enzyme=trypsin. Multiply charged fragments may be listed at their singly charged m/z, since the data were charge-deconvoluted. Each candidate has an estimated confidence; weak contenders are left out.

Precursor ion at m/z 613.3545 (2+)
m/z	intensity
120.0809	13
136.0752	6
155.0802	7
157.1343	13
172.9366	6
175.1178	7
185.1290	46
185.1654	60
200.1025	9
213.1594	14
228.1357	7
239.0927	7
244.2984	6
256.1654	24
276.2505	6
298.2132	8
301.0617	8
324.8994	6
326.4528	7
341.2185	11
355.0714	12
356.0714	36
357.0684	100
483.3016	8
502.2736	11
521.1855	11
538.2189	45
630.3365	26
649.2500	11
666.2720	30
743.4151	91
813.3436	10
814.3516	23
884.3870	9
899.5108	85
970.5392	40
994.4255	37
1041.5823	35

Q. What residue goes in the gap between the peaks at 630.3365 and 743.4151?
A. They sit 113.0786 apart, and that matches leucine or isoleucine (L/I) (residue mass 113.0841).

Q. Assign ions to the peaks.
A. 743.4151 = y7, 899.5108 = y9, 185.1654 = internal VL-28, 185.1290 = b2, 970.5392 = y10, 1041.5823 = y11, 630.3365 = y6, 256.1654 = b3, 213.1594 = internal VL, 157.1343 = a2, 502.2736 = y5, 341.2185 = internal VLQ, 200.1025 = internal QA, 483.3016 = b6, 175.1178 = y1, 228.1357 = internal AGV

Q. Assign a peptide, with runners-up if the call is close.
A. LAAAGVLQAAGQR
Confidence: 99%

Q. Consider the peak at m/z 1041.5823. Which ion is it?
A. m/z 1041.5823 represents y11, namely the last 11 residues (AAGVLQAAGQR), charge 1+.